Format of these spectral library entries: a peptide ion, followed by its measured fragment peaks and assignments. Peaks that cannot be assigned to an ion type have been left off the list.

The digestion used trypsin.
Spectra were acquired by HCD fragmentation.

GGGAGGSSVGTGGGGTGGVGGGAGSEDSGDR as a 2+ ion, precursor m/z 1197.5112
172.07 13 b3
175.12 63 y1
330.14 12 y3-17
347.17 13 y3
426.17 17 b7-18
434.20 100 y4
513.20 15 b8-18
549.22 27 y5
612.27 19 b9-18
678.26 11 y6
765.30 12 y7
822.32 28 y8
893.36 12 y9
950.38 17 y10
1007.40 27 y11
1064.42 76 y12
1163.48 14 y13
1188.50 20 precursor-18^2
1220.51 19 y14
1277.53 38 y15
1435.60 14 y17
1492.62 16 y18
1549.64 20 y19
1606.66 47 y20
1707.72 17 y21
1764.73 78 y22
1863.81 12 y23
Match probability: 99%

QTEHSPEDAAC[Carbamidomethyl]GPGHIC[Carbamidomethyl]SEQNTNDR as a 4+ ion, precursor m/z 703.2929
175.12 31 y1
453.68 36 b8-18^2
462.69 24 b8^2
489.20 16 b9-18^2
489.70 26 b9-17^2
498.21 43 b9^2
505.24 20 y4
533.72 31 b10^2
566.22 26 b5-17
582.24 30 y15^3
605.92 11 y16^3
613.74 16 b11^2
619.28 28 y5
698.79 72 precursor-18^4
699.04 89 precursor-17^4
747.34 20 y6
764.33 37 y13^2
792.32 11 b7-17
792.84 77 y14^2
863.85 11 y15-18^2
864.35 24 y15-17^2
872.86 100 y15^2
907.34 23 b8-17
908.38 42 y16^2
924.37 11 b8
963.40 17 y8
1001.41 12 y18^2
1049.42 11 b10-17
1066.44 19 b10
1123.44 44 y9
1236.53 21 y10
Match probability: 99%